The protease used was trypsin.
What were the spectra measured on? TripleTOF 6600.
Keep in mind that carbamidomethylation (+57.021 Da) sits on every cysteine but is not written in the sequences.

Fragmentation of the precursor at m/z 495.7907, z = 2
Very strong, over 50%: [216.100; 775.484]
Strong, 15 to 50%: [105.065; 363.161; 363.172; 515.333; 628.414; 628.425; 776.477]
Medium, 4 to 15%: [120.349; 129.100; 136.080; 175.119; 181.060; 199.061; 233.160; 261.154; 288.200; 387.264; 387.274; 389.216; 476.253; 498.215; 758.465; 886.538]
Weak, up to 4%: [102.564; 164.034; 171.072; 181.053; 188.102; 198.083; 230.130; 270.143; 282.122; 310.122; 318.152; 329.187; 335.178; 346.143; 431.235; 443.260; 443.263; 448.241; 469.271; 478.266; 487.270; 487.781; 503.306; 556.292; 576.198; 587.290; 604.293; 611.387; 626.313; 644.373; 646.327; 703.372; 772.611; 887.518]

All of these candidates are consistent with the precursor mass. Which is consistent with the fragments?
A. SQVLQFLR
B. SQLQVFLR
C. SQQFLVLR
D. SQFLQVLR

D, that is, SQFLQVLR. In terms of matched b and y ions, the counts are 6 for A, 7 for B, 7 for C and 11 for D.

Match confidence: 99%
Annotated peaks: 175.119 (y1); 188.102 (a2); 198.083 (b2-H2O); 216.100 (b2); 288.200 (y2); 335.178 (a3); 346.143 (b3-NH3); 363.161 (b3); 387.274 (y3); 389.216 (internal QFL); 476.253 (b4); 487.270 (precursor-NH3 2+); 515.333 (y4); 587.290 (b5-NH3); 604.293 (b5); 611.387 (y5-NH3); 628.414 (y5); 703.372 (b6); 758.465 (y6-NH3); 775.484 (y6); 776.477 (y6 13C); 886.538 (y7-NH3)